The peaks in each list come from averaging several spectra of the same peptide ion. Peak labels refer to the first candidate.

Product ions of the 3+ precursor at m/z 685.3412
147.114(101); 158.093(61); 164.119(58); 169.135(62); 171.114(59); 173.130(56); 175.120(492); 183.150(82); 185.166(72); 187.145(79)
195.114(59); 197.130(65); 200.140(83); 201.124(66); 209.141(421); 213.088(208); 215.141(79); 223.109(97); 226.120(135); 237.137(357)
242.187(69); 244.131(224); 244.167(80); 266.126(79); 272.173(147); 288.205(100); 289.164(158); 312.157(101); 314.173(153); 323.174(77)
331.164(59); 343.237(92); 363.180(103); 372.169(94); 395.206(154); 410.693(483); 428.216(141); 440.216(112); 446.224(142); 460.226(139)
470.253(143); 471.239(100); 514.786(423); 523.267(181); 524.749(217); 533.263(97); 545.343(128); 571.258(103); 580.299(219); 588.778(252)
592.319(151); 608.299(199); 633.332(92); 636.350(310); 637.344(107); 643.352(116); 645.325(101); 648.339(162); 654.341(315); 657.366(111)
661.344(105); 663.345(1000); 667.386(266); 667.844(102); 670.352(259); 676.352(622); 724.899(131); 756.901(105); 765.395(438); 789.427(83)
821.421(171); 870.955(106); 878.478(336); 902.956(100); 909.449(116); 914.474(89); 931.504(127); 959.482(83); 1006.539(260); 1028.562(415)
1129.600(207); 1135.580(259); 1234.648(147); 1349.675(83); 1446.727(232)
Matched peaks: 175.120 -> y1; 395.206 -> y3; 523.267 -> y4; 636.350 -> y5; 765.395 -> y6; 878.478 -> y7; 1006.539 -> y8; 1135.580 -> y9; 1234.648 -> y10; 1349.675 -> y11; 1446.727 -> y12; 909.449 -> y15(2+); 237.137 -> b2; 471.239 -> b4; 608.299 -> b5; 410.693 -> b7(2+); 460.226 -> b8(2+); 524.749 -> b9(2+); 588.778 -> b10(2+); 645.325 -> b11(2+); 158.093 -> y1-NH3; 209.141 -> a2; 580.299 -> a5; 312.157 -> internal PDV; 372.169 -> internal FSH; 428.216 -> internal ELQG; 637.344 -> y5 isotope
Possible sequences:
1. HVFSHPDVEQLELQGYR - secure
Calculated monoisotopic mass: 2053.0017 Da
Backbone bonds with an ion: 13 of 16

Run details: The analysed material came from Escherichia coli. Precursors were fragmented using HCD.